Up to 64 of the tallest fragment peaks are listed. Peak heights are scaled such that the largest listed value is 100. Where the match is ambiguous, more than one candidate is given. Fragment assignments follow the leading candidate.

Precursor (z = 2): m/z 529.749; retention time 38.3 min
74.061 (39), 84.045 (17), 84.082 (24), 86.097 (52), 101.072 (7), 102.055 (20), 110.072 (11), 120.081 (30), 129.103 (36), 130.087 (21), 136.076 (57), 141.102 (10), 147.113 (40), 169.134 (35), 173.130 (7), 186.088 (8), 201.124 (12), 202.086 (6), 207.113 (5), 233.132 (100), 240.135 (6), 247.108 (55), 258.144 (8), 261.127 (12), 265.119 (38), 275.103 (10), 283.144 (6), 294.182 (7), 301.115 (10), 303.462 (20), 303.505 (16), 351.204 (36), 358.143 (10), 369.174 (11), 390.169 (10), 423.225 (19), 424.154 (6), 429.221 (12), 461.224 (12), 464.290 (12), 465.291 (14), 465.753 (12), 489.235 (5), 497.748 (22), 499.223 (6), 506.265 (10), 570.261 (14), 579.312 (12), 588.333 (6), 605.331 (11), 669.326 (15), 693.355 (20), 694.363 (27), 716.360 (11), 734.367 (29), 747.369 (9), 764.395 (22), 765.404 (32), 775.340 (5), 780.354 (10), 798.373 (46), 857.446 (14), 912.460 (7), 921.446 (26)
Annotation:
a2 233.132
immonium L/I 86.097
y6 798.373
y1 147.113
y1-H2O 129.103
immonium F 120.081
y6-CH4SO 734.367
immonium K-NH3 84.082
precursor-CH4SO²⁺ 497.748
y1-NH3 130.087
immonium E 102.055
y3 423.225
immonium E-H2O 84.045
y5 669.326
y4 570.261
b2 261.127
y5-CH4SO 605.331
b3 390.169
y6-H2O 780.354
y4-CH4SO 506.265
y2-H2O 258.144
internal M[+15.9949]FE 424.154
b4 489.235
Candidate peptides:
#1 M[+15.9949]IEVM[+15.9949]FEK | confident, 99%
Mods: oxidation on M1 and oxidation on M5; Chemical formula: C46H75N9O15S2; Matched intensity: 45%; Bonds covered: 5 of 7; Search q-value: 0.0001; Protein: Actin-related protein 2 (Arp2, P45888); Location: 128-135; Species: Drosophila melanogaster; Neutral mass: 1057.483 Da

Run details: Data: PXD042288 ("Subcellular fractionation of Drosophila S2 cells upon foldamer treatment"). The sample is from Drosophila melanogaster. The sample: material: cultured cells; medium: Schneider's Drosophila medium; time: 48 h. Enzymatic digestion was performed using trypsin. Acquired on Q Exactive HF with HCD.